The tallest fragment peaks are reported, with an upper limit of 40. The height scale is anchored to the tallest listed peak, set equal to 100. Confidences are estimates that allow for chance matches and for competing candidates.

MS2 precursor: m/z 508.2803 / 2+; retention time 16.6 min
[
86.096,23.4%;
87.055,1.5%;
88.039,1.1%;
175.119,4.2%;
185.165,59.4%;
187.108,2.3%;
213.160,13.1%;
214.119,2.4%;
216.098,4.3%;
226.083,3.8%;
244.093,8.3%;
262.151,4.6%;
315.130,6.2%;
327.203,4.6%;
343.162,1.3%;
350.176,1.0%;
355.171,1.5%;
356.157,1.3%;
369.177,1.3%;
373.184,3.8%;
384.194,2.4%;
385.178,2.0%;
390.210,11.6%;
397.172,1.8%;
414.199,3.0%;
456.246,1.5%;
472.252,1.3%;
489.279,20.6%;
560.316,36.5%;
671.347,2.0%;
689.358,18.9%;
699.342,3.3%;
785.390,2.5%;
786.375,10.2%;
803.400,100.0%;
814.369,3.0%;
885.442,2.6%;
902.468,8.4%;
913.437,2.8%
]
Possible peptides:
1. LVNEAVQSR: 99%
Molecular formula: C42H74N14O15 | Precursor error: +0.2 ppm | Bonds covered: 8 of 8 | Precursor neutral mass: 1014.546 Da | Residues the ladder does not order: none
Annotation: 175.119 (y1+ +R); 262.151 (y2+ +S); 390.210 (y3+ +Q); 489.279 (y4+ +V); 560.316 (y5+ +A); 689.358 (y6+ +E); 803.400 (y7+ +N); 902.468 (y8+ +V); 213.160 (b2+ +LV); 327.203 (b3+ +N); 456.246 (b4+ +E); 373.184 (y3-NH3+); 472.252 (y4-NH3+); 671.347 (y6-H2O+); 785.390 (y7-H2O+); 786.375 (y7-NH3+); 885.442 (y8-NH3+); 185.165 (a2+); 214.119 (internal VN); 216.098 (internal QS); 226.083 (internal NE-H2O); 244.093 (internal NE); 315.130 (internal NEA); 343.162 (internal VNE); 414.199 (internal VNEA); 86.096 (immonium L/I); 87.055 (immonium N)

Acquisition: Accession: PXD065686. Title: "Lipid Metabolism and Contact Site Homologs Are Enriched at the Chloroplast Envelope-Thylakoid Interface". The analysed material came from Lathyrus oleraceus. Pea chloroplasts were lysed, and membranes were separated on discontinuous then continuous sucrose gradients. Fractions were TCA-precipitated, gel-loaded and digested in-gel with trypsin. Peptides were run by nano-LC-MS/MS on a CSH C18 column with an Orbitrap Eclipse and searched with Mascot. Experimental condition: material: chloroplast membrane fraction; extract: sucrose gradient membrane fraction, in-gel tryptic digest. Enzyme: trypsin. The spectra were recorded on Orbitrap Eclipse.